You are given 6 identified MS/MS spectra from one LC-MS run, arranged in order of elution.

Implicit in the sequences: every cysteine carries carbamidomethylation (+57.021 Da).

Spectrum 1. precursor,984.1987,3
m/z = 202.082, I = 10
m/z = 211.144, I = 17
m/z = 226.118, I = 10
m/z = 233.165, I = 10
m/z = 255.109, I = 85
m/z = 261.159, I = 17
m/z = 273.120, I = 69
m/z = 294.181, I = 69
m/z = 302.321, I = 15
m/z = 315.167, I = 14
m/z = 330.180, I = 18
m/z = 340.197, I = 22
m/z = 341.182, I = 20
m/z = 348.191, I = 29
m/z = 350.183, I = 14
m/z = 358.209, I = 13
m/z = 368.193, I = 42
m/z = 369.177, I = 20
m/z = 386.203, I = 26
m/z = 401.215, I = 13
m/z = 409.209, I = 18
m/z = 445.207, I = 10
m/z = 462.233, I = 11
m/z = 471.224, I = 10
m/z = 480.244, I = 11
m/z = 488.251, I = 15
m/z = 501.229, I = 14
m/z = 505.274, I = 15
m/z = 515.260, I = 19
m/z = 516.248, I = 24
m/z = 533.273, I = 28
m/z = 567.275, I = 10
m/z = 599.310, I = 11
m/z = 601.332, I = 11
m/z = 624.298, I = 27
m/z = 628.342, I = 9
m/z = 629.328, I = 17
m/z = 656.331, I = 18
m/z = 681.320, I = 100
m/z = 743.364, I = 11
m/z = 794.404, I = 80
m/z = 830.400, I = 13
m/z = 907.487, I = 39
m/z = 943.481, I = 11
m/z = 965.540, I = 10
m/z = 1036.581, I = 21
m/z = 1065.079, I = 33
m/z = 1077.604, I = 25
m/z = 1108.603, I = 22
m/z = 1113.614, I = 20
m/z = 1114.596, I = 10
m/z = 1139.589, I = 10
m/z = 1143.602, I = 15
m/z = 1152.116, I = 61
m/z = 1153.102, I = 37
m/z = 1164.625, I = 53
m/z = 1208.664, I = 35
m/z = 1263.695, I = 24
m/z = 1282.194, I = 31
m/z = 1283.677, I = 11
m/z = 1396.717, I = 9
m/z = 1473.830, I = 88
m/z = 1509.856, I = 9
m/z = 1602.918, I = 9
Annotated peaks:
m/z 202.082: NS internal
m/z 211.144: PI internal
m/z 233.165: LF-CO internal
m/z 255.109: b3-H2O
m/z 261.159: LF internal
m/z 273.120: b3
m/z 294.181: y2
m/z 315.167: NSL internal
m/z 330.180: SLF-H2O internal
m/z 340.197: NKP internal
m/z 348.191: SLF internal
m/z 358.209: a4
m/z 368.193: b4-H2O
m/z 369.177: b4-NH3
m/z 386.203: b4
m/z 401.215: GTNK internal
m/z 409.209: y3
m/z 462.233: y4-H2O
m/z 480.244: y4
m/z 505.274: a5
m/z 515.260: b5-H2O
m/z 516.248: b5-NH3
m/z 533.273: b5
m/z 567.275: y5
m/z 624.298: y6
m/z 628.342: b6-H2O
m/z 629.328: b6-NH3
m/z 681.320: y7
m/z 794.404: y8
m/z 907.487: y9
m/z 1036.581: y21²⁺
m/z 1065.079: y22²⁺
m/z 1077.604: y11
m/z 1108.603: y23²⁺
m/z 1143.602: y24-NH3²⁺
m/z 1152.116: y24²⁺
m/z 1164.625: y12
m/z 1208.664: y25²⁺
m/z 1263.695: y13
m/z 1282.194: y26²⁺
m/z 1473.830: y15
Likeliest peptide: ANSLFISSGPTGTNKPIVSGLILGGSADFK via the M+2 peak
Estimated probability: 98%
Next best: none
Modifications: none
Chemical formula: C132H214N34O42
Calculated monoisotopic mass: 2947.5655 Da

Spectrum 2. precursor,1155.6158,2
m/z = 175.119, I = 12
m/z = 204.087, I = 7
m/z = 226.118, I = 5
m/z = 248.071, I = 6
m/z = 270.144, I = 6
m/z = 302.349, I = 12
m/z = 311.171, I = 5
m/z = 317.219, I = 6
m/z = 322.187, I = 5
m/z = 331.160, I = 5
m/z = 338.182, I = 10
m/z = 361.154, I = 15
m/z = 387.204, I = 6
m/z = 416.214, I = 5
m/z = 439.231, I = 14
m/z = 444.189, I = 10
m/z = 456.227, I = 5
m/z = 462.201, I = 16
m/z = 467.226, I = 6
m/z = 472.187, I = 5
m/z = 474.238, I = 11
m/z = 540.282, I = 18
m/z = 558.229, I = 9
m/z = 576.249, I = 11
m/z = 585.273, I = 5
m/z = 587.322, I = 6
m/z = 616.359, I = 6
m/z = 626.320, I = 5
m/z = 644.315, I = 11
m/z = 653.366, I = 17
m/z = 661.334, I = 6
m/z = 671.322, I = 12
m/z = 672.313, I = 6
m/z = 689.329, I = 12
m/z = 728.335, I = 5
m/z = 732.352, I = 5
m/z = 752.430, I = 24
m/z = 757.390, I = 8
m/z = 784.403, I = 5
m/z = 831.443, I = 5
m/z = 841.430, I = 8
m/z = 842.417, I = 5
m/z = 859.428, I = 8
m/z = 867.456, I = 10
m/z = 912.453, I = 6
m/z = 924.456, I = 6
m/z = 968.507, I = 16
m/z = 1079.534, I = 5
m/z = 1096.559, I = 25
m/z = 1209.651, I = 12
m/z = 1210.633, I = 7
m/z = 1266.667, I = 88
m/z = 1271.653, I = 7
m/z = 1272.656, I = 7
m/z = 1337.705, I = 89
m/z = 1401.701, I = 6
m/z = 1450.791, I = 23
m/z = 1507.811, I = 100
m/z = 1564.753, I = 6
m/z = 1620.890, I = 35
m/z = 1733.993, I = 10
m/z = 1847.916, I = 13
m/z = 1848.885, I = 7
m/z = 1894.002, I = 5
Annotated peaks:
m/z 175.119: y1
m/z 248.071: SC internal
m/z 311.171: b3-H2O
m/z 338.182: y2
m/z 361.154: SCL internal
m/z 387.204: CLL internal
m/z 416.214: b4
m/z 439.231: y3
m/z 474.238: SCLL internal
m/z 540.282: y4
m/z 558.229: b5-H2O
m/z 576.249: b5
m/z 653.366: y5
m/z 661.334: a6
m/z 671.322: b6-H2O
m/z 689.329: b6
m/z 752.430: y6
m/z 784.403: b7-H2O
m/z 831.443: a8
m/z 841.430: b8-H2O
m/z 842.417: b8-NH3
m/z 859.428: b8
m/z 867.456: y7
m/z 968.507: y8
m/z 1079.534: y9-NH3
m/z 1096.559: y9
m/z 1209.651: y10
m/z 1266.667: y11
m/z 1337.705: y12
m/z 1450.791: y13
m/z 1507.811: y14
m/z 1620.890: y15
m/z 1733.993: y16
m/z 1894.002: y17
Likeliest peptide: LSQSCLLGLAGLQTDVLTTYR via the M+1 peak
Estimated probability: 99%
Next best: none
Modifications: only the fixed ones
Chemical formula: C100H169N27O33S
Calculated monoisotopic mass: 2308.2097 Da

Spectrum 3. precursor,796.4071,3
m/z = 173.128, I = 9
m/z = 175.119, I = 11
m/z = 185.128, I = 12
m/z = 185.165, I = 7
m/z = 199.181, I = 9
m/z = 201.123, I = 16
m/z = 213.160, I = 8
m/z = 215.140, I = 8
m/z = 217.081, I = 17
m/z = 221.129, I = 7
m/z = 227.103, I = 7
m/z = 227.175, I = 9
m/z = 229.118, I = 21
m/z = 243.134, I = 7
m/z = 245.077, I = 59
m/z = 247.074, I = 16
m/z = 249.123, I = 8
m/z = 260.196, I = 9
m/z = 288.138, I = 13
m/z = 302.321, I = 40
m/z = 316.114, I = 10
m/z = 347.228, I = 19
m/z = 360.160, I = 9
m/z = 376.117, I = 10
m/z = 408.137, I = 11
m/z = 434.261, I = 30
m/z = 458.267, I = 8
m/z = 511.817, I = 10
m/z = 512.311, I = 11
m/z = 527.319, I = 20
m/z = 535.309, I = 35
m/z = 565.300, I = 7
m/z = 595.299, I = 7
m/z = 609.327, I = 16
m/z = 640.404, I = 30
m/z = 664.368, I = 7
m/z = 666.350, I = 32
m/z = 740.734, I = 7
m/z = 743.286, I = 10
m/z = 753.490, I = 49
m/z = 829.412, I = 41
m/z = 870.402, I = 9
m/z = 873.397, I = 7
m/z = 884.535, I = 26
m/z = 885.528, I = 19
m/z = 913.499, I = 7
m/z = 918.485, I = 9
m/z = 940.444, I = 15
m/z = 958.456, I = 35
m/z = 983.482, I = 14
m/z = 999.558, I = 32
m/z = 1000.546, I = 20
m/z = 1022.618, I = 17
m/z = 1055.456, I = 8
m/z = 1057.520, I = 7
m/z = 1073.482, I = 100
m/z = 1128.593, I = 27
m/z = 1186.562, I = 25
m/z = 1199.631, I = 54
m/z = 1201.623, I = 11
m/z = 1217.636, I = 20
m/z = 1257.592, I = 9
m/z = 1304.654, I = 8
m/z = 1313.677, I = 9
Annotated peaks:
m/z 173.128: SL-CO internal
m/z 185.128: AI internal
m/z 185.165: VL-CO internal
m/z 199.181: LL-CO internal
m/z 201.123: SL internal
m/z 213.160: VL internal
m/z 215.140: IE-CO internal
m/z 217.081: DE-CO internal
m/z 227.175: LL internal
m/z 229.118: EV internal
m/z 243.134: IE internal
m/z 245.077: DE internal
m/z 247.074: MD internal
m/z 260.196: y2
m/z 316.114: DEA internal
m/z 347.228: y3
m/z 360.160: LMD internal
m/z 376.117: MDE internal
m/z 408.137: DEY internal
m/z 434.261: y4
m/z 527.319: b5
m/z 535.309: y5
m/z 640.404: b6
m/z 666.350: y6
m/z 753.490: b7
m/z 829.412: y7
m/z 873.397: y15²⁺
m/z 884.535: b8
m/z 940.444: y8-H2O
m/z 958.456: y8
m/z 999.558: b9
m/z 1073.482: y9
m/z 1128.593: b10
m/z 1186.562: y10
m/z 1199.631: b11
m/z 1257.592: y11
Likeliest peptide: KGIEVLLMDEAIDEYMTSSLK via the M+2 peak
Estimated probability: 99%
Next best: none
Modifications: none
Chemical formula: C104H173N23O36S2
Calculated monoisotopic mass: 2384.1855 Da

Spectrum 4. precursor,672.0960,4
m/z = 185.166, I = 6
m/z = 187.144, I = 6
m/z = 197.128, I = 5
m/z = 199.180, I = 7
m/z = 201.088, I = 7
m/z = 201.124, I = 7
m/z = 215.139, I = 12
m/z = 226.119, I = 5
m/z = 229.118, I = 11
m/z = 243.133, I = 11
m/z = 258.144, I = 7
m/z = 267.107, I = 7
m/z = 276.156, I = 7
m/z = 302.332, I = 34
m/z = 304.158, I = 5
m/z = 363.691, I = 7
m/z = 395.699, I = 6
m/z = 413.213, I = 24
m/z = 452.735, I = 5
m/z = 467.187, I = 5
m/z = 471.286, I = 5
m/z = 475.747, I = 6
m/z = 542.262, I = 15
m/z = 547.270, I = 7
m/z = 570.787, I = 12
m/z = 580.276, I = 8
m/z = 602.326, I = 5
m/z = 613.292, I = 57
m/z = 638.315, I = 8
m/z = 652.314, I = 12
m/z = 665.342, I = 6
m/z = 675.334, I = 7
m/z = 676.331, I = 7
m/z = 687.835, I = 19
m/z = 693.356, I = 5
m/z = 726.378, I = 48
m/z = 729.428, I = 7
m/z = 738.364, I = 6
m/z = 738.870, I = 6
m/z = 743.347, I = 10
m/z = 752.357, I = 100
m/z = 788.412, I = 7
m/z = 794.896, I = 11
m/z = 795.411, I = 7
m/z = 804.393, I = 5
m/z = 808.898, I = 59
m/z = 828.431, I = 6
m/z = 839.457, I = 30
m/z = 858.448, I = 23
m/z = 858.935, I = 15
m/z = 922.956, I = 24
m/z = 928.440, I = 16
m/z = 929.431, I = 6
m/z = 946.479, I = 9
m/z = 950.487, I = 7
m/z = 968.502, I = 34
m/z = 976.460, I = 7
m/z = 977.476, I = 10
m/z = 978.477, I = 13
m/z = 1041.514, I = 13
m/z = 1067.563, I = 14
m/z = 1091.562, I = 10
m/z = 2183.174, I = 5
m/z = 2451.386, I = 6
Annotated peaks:
m/z 201.088: AE internal
m/z 201.124: VE-CO internal
m/z 215.139: EI-CO internal
m/z 229.118: VE internal
m/z 243.133: EI internal
m/z 258.144: y2-H2O
m/z 267.107: EH internal
m/z 276.156: y2
m/z 363.691: y6²⁺
m/z 413.213: y3
m/z 467.187: AEHE internal
m/z 471.286: b5
m/z 475.747: y8-H2O²⁺
m/z 542.262: y4
m/z 570.787: b12²⁺
m/z 602.326: b6
m/z 613.292: y5
m/z 652.314: b13²⁺
m/z 687.835: b14²⁺
m/z 726.378: y6
m/z 738.364: y20³⁺
m/z 743.347: b15-H2O²⁺
m/z 752.357: b15²⁺
m/z 808.898: b16²⁺
m/z 839.457: y7
m/z 858.448: b17²⁺
m/z 922.956: b18²⁺
m/z 946.479: b10
m/z 950.487: y8-H2O
m/z 968.502: y8
m/z 1041.514: y19²⁺
m/z 1067.563: y9
Likeliest peptide: KGTALMMAAAHGYAEIVELLAEHEK via the M+2 peak
Estimated probability: 98%
Next best: none
Modifications: none
Chemical formula: C118H191N31O36S2
Calculated monoisotopic mass: 2682.3509 Da

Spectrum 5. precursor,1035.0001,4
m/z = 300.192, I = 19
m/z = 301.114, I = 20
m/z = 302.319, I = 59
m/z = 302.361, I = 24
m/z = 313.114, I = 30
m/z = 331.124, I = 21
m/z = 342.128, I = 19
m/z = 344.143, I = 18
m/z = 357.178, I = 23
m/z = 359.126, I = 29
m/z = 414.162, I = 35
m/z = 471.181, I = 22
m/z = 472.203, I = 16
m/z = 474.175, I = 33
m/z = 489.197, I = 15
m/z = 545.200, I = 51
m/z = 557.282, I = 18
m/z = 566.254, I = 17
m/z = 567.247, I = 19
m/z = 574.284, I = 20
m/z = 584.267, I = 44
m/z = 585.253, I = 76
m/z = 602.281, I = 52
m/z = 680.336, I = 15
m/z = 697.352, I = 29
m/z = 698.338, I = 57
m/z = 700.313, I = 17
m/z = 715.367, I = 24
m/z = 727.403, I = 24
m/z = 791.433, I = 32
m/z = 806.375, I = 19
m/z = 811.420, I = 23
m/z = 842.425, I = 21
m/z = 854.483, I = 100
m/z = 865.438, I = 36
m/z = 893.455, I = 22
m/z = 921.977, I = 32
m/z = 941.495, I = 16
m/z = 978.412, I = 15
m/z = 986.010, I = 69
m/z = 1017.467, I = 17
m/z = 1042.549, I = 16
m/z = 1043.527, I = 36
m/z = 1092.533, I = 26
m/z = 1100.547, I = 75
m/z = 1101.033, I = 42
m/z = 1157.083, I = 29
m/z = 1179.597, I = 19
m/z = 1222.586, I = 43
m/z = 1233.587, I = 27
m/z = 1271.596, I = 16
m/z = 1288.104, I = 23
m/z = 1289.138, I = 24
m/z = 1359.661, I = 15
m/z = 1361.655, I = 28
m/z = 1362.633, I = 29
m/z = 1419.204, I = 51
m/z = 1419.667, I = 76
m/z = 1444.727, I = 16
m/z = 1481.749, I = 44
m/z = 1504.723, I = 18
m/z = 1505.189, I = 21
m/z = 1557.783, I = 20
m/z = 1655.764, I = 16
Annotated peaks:
m/z 313.114: b3-H2O
m/z 331.124: b3
m/z 344.143: LDD internal
m/z 357.178: DIQ internal
m/z 414.162: b4-H2O
m/z 471.181: b5-H2O
m/z 489.197: b5
m/z 574.284: a6
m/z 584.267: b6-H2O
m/z 585.253: b6-NH3
m/z 602.281: b6
m/z 697.352: b7-H2O
m/z 698.338: b7-NH3
m/z 715.367: b7
m/z 811.420: b8-NH3
m/z 854.483: y8
m/z 865.438: y16²⁺
m/z 921.977: y17²⁺
m/z 986.010: y19²⁺
m/z 1043.527: y20²⁺
m/z 1100.547: y21²⁺
m/z 1157.083: y22²⁺
m/z 1222.586: y23²⁺
m/z 1288.104: y24²⁺
m/z 1361.655: y25²⁺
m/z 1419.204: y26²⁺
m/z 1444.727: y13
Likeliest peptide: DNTTGLILDDAGIDFMMLNDGALGDIQHSTHPALNVGQR via the M+1 peak
Estimated probability: 85%
Next best: none
Modifications: none
Chemical formula: C175H279N51O61S2
Calculated monoisotopic mass: 4134.9739 Da

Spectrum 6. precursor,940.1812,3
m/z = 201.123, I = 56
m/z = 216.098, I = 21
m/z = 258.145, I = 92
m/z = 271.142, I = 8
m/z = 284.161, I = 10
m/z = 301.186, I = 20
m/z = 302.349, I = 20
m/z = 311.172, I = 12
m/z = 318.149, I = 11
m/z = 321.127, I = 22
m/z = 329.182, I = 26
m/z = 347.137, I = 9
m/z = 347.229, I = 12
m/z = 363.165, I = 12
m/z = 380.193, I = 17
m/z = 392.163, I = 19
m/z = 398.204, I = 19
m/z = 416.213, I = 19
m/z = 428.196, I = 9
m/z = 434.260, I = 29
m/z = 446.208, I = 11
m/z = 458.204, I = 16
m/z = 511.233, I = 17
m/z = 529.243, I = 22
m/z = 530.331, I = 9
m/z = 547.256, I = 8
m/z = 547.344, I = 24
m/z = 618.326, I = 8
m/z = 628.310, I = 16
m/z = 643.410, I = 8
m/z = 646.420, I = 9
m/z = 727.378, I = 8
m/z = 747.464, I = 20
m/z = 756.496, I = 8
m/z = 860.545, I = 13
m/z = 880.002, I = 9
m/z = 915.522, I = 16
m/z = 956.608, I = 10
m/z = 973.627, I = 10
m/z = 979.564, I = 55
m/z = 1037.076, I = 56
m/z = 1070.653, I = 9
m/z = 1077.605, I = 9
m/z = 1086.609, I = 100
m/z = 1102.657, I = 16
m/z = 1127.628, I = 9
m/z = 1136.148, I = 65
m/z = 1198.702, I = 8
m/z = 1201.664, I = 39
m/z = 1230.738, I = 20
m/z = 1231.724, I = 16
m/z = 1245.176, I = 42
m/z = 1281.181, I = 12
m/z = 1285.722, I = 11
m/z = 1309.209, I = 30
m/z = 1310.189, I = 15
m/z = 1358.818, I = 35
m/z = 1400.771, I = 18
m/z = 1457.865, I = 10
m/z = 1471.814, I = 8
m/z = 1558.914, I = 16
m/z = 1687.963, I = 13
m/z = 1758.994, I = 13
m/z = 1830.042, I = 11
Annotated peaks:
m/z 201.123: b2
m/z 216.098: GAS internal
m/z 258.145: b3
m/z 271.142: GAAA internal
m/z 301.186: a4
m/z 311.172: b4-H2O
m/z 318.149: SMV internal
m/z 329.182: b4
m/z 347.137: GASM internal
m/z 347.229: y3
m/z 398.204: b5-H2O
m/z 416.213: b5
m/z 434.260: y4
m/z 529.243: b6-H2O
m/z 547.256: b6
m/z 547.344: y5
m/z 628.310: b7-H2O
m/z 646.420: y6
m/z 727.378: b8-H2O
m/z 747.464: y7
m/z 860.545: y8
m/z 880.002: y16²⁺
m/z 915.522: y17²⁺
m/z 956.608: y9-NH3
m/z 973.627: y9
m/z 979.564: y19²⁺
m/z 1037.076: y20²⁺
m/z 1077.605: y21-H2O²⁺
m/z 1086.609: y21²⁺
m/z 1102.657: y10
m/z 1127.628: y22-NH3²⁺
m/z 1136.148: y22²⁺
m/z 1201.664: y23²⁺
m/z 1230.738: y11
m/z 1245.176: y24²⁺
m/z 1309.209: y26²⁺
m/z 1358.818: y12
m/z 1558.914: y14
m/z 1687.963: y15
m/z 1758.994: y16
m/z 1830.042: y17
Likeliest peptide: SLGASMVVDGAAAETVKQELLTVISSLK via the M+1 peak
Estimated probability: 99%
Next best: none
Modifications: none
Chemical formula: C122H213N31O42S
Calculated monoisotopic mass: 2816.5205 Da

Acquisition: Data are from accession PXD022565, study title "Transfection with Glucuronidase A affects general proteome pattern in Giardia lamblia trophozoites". The sample analysed here came from Giardia duodenalis assemblage B. Trophozoite pellets lysed in 8 M urea, reduced, alkylated, acetone precipitated, trypsin digested; 500 ng injected in triplicate on EASY-nLC 1000 C18 60 min gradient, Q Exactive HF, top-15 data-dependent acquisition. Sample conditions: strain: WBC6; material: trophozoites; genotype: wild type (untransfected); medium: modified TYI-S-33. Digestion was done with trypsin. Fragmentation by HCD; spectra measured on Q Exactive HF.